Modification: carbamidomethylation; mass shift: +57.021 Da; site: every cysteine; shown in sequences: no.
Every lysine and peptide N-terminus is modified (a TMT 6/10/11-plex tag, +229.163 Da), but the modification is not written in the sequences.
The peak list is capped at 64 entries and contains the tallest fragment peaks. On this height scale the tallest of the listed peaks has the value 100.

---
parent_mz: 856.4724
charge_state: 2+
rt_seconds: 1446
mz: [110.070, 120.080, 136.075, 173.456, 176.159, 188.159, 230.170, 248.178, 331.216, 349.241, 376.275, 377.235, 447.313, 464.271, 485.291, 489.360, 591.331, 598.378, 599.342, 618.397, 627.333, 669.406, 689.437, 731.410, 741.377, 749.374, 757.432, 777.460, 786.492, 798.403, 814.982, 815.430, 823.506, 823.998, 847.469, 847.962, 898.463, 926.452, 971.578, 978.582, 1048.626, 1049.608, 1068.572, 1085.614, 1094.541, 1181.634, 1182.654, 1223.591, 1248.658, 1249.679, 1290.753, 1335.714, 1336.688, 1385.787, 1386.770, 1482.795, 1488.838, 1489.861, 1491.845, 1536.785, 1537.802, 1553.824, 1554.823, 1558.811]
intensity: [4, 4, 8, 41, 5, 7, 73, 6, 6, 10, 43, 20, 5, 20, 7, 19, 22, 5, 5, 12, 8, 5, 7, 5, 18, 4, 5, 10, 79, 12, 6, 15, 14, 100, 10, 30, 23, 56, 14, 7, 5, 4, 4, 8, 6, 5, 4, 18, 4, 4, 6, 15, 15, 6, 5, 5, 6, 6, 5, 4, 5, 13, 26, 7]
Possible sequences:
- FSYNGQPAEIK (prob. 0.99)
Elemental formula: C73[13C]8H124N16[15N]2O22
Calculated mass: 1710.9347 Da
Precursor mass error: -2.6 ppm
Matched intensity: 58%
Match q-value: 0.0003
Measured neutral mass: 1710.930 Da
Order not shown by the fragments: none
Identified fragments:
y1+ +K 376.275
y2+ +I 489.360
y3+ +E 618.397
y4+ +A 689.437
y5+ +P 786.492
y7+ +GQ 971.578
y8+ +N 1085.614
y9+ +Y 1248.658
y10+ +S 1335.714
b1+ +F 377.235
b2+ +S 464.271
b3+ +Y 627.333
b4+ +N 741.377
b5+ +G 798.403
b6+ +Q 926.452
b8+ +PA 1094.541
b9+ +E 1223.591
b10+ +I 1336.688
y8-NH3+ 1068.572
a1+ 349.241
a3+ 599.342
a6+ 898.463
precursor-H2O++ 847.469
precursor-NH3++ 847.962
imm F 120.080
imm Y 136.075
intact tag 230.170

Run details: The material is from Arabidopsis thaliana. Cleavage enzyme: trypsin. Instrument: Q Exactive, HCD.